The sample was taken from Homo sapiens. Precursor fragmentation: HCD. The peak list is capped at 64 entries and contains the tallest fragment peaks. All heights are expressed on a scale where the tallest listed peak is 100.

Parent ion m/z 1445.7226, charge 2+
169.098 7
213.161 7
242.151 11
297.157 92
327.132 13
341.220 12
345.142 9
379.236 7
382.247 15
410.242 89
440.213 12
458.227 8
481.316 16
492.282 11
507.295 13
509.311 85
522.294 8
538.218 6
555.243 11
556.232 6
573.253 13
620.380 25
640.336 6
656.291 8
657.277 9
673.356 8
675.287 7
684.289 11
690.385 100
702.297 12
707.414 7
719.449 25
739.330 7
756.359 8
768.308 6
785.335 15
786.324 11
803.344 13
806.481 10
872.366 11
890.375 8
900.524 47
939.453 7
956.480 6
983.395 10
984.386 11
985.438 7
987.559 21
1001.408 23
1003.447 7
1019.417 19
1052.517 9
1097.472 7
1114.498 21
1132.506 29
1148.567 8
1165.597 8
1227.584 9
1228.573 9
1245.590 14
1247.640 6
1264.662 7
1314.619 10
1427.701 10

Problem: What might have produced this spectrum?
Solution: ETNLDETSEILSIQDNTSPLPAQLVY
Probability: 99%

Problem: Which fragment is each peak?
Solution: y6 (690.385), int(PAQ) (297.157), int(LPAQ) (410.242), int(PAQLV) (509.311), y8 (900.524), b10 (1132.506), int(PLPAQL) (620.380), b9-H2O (1001.408), b10-H2O (1114.498), y9 (987.559), b9 (1019.417), b7-H2O (785.335), b11 (1245.590), int(PLPAQ) (507.295), b5 (573.253), b3-H2O (327.132), b7 (803.344), b6 (702.297), int(QLV) (341.220), b4-H2O (440.213), b7-NH3 (786.324), int(IQ) (242.151), b6-H2O (684.289), b5-H2O (555.243), b8-H2O (872.366), b13-H2O (1427.701), b12-H2O (1314.619), b11-NH3 (1228.573), b3 (345.142), b11-H2O (1227.584), b8 (890.375), b4 (458.227), y4 (522.294), y6-NH3 (673.356), int(LV) (213.161), int(PA) (169.098), int(PLPA) (379.236), b5-NH3 (556.232)

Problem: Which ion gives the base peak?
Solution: Ion: y6. m/z: 690.385. Corresponds to the last 6 residues (PAQLVY), charge 1+.